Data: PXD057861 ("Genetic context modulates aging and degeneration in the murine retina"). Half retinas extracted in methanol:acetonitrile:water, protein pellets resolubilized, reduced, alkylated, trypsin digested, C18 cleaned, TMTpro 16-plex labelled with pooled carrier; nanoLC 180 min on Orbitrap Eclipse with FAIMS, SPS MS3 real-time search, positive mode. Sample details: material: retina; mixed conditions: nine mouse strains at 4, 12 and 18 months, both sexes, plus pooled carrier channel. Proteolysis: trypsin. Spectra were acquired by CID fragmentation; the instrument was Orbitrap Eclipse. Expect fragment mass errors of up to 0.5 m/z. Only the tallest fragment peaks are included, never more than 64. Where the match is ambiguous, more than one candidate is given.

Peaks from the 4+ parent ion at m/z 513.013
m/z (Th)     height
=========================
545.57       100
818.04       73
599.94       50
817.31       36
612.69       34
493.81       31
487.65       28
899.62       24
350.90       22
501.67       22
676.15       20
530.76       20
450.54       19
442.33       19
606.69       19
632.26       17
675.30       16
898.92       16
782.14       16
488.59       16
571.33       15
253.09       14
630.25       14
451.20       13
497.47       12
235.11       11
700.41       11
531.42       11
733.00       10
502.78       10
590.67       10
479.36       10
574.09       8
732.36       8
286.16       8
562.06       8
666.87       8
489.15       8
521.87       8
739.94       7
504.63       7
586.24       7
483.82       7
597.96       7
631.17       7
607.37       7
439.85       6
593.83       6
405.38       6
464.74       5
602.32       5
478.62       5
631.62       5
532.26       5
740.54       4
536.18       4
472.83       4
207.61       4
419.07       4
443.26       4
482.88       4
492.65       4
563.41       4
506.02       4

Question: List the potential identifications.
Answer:
* (+304.21)-HEEHERPPFVAYPH: 99%

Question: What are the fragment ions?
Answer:
y2-H2O+	235.11
y2+	253.09
b2++	286.16
b3++	350.90
b1+	442.33
b1+ isotope	443.26
b5++	483.82
y12+++	493.81
b11+++	545.57
b6++	562.06
b2+	571.33
y5+	586.24
b12+++	599.94
b13+++	632.26
y11++	675.30
b3+	700.41
b9++	732.36
y12++	739.94
b10++	782.14
b11++	817.31
b12++	898.92

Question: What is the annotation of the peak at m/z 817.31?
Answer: m/z 817.31 represents b11++, namely the first 11 residues (HEEHERPPFVA), charge 2+.